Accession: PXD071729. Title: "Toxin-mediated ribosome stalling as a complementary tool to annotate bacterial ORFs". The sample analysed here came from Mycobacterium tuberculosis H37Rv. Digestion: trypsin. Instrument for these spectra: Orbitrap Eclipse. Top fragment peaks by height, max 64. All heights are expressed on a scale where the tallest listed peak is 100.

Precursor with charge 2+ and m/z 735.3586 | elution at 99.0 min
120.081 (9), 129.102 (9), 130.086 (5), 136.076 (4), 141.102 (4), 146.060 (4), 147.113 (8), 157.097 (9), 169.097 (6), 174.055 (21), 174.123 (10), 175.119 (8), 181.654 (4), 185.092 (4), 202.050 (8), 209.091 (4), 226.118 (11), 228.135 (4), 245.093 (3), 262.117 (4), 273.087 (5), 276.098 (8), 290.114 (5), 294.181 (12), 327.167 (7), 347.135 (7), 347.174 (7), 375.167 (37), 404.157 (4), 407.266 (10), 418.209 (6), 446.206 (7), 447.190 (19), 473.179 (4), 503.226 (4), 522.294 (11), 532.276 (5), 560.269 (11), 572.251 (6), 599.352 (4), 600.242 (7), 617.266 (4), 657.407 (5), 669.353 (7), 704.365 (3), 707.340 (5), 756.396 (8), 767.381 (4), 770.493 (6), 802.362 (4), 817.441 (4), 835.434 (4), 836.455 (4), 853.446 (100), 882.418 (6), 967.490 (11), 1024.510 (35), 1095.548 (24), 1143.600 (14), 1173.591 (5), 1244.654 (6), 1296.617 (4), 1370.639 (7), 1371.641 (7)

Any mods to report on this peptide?
Affirmative: dioxidation on W3.

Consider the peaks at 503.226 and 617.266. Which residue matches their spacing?
The separation is 114.040, consistent with asparagine (N) at residue mass 114.043.

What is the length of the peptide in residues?
Number of residues: 13.

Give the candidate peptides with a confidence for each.
* VGW[Dioxidation]AGNPSFDLFK [90%]

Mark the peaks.
y1 +K at 147.113; y2 +F at 294.181; y3 +L at 407.266; y4 +D at 522.294; y6 +SF at 756.396; y7 +P at 853.446; y8 +N at 967.490; y9 +G at 1024.510; y10 +A at 1095.548; y12 +GW[Dioxidation] at 1370.639; b2 +VG at 157.097; b3 +W[Dioxidation] at 375.167; b4 +A at 446.206; b5 +G at 503.226; b6 +N at 617.266; y1-NH3 at 130.086; y7-H2O at 835.434; b6-NH3 at 600.242; a2 at 129.102; a3 at 347.174; a4 at 418.209; internal PS at 185.092; internal W[Dioxidation]A-CO at 262.117; internal GW[Dioxidation] at 276.098; internal W[Dioxidation]A at 290.114; internal GW[Dioxidation]A at 347.135; internal GW[Dioxidation]AG at 404.157; internal PSFD at 447.190; internal PSFDL at 560.269; internal PSFDLF at 707.340; immonium F at 120.081; y12 M+1 at 1371.641

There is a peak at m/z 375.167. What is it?
m/z 375.167 is due to b3, that is, the first 3 residues (VGW), charge 1+.

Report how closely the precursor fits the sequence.
By calculation the m/z is 735.3566, which means an error of +2.7 ppm.

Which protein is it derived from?
Probable acyl-CoA dehydrogenase FadE25 (fadE25, P9WQG1), residues 2 to 14.

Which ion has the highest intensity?
You are looking at y7 at m/z 853.446, which corresponds to the last 7 residues (PSFDLFK), charge 1+.